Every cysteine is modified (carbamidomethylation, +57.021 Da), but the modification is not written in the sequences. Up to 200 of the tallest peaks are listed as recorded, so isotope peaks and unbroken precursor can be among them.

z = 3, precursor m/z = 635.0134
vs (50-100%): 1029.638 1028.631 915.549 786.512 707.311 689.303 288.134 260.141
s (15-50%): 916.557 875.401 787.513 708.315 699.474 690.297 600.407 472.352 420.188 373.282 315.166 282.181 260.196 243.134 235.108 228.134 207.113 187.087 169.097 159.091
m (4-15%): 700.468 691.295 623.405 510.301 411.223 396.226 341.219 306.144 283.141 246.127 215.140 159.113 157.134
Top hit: TWSFANPAIESVQVLLK
Assignment confidence: near certain
PTMs: none
Intensity explained: 87%
Cleavages seen: 10 of 16
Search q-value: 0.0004
Precursor neutral mass: 1902.018 Da
Ions assigned:
159.091	immonium W
169.097	internal PA
207.113	internal SF-CO
215.140	internal IE-CO
228.134	internal VQ
235.108	internal SF
243.134	internal IE
260.141	a2
260.196	y2
282.181	internal PAI
283.141	internal ANP
288.134	b2
306.144	internal SFA
315.166	internal SVQ
341.219	internal QVL
373.282	y3
396.226	internal NPAI
411.223	internal PAIE
420.188	internal SFAN
472.352	y4
600.407	y5
689.303	b6-H2O
699.474	y6
707.311	b6
708.315	b6+i
786.512	y7
787.513	y7+i
875.401	b8
915.549	y8
916.557	y8+i
1028.631	y9
1029.638	y9+i

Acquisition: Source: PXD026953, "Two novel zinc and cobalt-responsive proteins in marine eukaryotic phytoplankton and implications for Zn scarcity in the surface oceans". Sample conditions: organism: Thalassiosira pseudonana; strain: CCMP1335; material: whole cells; treatment: cobalt added (no zinc); time: log phase; medium: EDTA-buffered trace metal seawater medium. Proteolysis: trypsin. Acquired on Q Exactive.